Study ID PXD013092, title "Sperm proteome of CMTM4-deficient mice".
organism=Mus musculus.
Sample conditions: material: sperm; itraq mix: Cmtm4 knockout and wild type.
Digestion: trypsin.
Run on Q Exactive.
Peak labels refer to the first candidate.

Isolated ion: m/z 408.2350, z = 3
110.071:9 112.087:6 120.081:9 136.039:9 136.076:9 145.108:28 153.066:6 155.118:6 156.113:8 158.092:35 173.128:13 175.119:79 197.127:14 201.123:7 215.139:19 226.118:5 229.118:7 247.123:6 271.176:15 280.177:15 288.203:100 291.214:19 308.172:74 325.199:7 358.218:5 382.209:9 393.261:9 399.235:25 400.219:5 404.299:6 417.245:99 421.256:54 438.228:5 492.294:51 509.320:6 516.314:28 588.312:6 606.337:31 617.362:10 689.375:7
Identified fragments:
- y1, 175.119
- y2, 288.203
- y3, 417.245
- y4, 516.314
- y5, 617.362
- b1, 308.172
- b2, 421.256
- b3, 492.294
- b4, 606.337
- y1-NH3, 158.092
- y2-NH3, 271.176
- y3-H2O, 399.235
- y3-NH3, 400.219
- b5-H2O, 689.375
- a1, 280.177
- a2, 393.261
- int TV-CO, 173.128
- int TV, 201.123
- int VE, 229.118
- imm R-NH3, 112.087
- imm Y, 136.076
- tag ion, 145.108
Peptide call: [iTRAQ4plex]-YIANTVELR
P(correct): 0.99
Other contenders: none in contention
Modified residues: an iTRAQ 4-plex tag on the N-terminus | Formula: C52[13C]3H91N14[15N]O16 | Theoretical neutral mass: 1221.6839 Da | Precursor mass error: -0.6 ppm | Cleavages seen: 8 of 8 | Protein match: Dolichyl-diphosphooligosaccharide--protein glycosyltransferase subunit 2 (Rpn2, Q9DBG6) | Position in protein: 358-366 | Taxon: Mus musculus | Observed mass: 1221.683 Da